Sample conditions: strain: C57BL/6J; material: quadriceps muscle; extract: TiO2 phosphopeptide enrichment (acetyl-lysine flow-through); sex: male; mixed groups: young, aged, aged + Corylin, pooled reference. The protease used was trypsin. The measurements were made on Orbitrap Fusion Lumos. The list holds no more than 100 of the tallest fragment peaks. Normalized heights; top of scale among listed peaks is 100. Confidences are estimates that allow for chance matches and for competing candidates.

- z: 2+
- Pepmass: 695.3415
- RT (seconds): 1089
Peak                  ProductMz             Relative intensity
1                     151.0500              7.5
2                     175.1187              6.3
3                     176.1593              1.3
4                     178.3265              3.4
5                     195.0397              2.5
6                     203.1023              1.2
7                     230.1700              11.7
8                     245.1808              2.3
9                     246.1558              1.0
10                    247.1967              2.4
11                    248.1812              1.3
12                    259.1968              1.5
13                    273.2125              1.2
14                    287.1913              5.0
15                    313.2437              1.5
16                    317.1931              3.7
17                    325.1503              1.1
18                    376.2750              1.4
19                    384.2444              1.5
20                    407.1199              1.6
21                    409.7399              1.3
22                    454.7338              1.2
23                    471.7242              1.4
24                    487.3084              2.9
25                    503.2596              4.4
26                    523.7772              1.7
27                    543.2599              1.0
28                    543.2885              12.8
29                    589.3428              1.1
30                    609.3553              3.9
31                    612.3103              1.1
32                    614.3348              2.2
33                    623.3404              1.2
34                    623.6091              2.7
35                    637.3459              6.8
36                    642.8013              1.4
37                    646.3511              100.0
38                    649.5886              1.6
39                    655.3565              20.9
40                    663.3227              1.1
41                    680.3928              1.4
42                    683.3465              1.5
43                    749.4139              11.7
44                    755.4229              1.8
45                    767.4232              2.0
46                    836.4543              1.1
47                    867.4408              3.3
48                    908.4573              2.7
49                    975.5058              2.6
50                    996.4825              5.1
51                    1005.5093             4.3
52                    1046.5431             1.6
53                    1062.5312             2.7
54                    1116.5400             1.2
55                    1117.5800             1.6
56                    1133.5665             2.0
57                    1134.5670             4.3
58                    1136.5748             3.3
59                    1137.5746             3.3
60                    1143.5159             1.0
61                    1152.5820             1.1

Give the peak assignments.
y1 +R at 175.1187, y2 +A at 246.1558, y3 +A at 317.1931, y5 +PE at 543.2885, b1 +[TMT6plex]-G at 287.1913, b2 +P at 384.2444, b4 +PQ at 609.3553, b5 +A at 680.3928, y6-H3PO4 at 612.3103, y7-H3PO4 at 683.3465, y9-H3PO4 at 908.4573, y9-H3PO4++ at 454.7338, y10-H3PO4 at 1005.5093, y10-H3PO4++ at 503.2596, b6-H3PO4 at 749.4139, b8-H3PO4 at 975.5058, b9-H3PO4 at 1046.5431, b10-H3PO4 at 1117.5800, a1 at 259.1968, parent-H3PO4++ at 646.3511, intact tag at 230.1700

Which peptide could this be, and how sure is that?
[TMT6plex]-GPPQAS[Phospho]PEAAR [99%]

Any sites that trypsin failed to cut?
None.

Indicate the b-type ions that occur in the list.
b1, b2, b4 and b5.

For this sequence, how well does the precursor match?
The calculated m/z equals 695.3399; accordingly, the error equals +2.3 ppm.